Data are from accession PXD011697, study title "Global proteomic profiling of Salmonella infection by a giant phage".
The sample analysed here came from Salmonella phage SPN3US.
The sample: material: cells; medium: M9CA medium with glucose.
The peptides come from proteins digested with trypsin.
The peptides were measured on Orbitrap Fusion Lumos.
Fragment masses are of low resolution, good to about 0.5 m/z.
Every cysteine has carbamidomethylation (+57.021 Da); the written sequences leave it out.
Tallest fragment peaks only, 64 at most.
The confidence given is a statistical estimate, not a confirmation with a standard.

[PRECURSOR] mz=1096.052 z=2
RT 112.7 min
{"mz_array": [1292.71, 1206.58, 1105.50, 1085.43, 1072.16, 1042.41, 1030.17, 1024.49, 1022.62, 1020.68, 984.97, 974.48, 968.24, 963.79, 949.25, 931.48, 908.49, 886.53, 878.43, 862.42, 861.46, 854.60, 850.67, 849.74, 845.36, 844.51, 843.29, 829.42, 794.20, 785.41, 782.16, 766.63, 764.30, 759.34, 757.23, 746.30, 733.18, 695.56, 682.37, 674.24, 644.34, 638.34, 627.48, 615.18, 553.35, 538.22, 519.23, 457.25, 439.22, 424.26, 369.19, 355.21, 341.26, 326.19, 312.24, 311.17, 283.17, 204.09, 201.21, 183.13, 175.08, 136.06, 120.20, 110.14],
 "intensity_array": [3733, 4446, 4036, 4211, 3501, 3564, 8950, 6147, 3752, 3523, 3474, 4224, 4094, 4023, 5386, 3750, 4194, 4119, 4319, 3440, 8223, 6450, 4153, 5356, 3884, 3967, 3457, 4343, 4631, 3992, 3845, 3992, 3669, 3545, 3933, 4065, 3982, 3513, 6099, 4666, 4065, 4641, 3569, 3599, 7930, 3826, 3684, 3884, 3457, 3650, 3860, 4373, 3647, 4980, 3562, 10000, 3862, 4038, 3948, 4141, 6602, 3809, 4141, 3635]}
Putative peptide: [Delta:H(2)C(2)]-QGVLEEFGVTMIGATADAIDK (fairly high)
Modifications: an acetaldehyde adduct on the N-terminus
Calculated mass: 2190.0878 Da
Bonds covered: 10 of 20
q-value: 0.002
Observed mass: 2190.089 Da
Residues whose order the peaks leave open: Q1-V3, G13-K21
Fragment annotation: 120.20 -> imm(F), 283.17 -> a3, 311.17 -> b3, 424.26 -> b4, 553.35 -> b5, 682.37 -> b6, 829.42 -> b7, 861.46 -> y9, 862.42 -> y9 isotope, 886.53 -> b8, 974.48 -> y10, 1105.50 -> y11, 1206.58 -> y12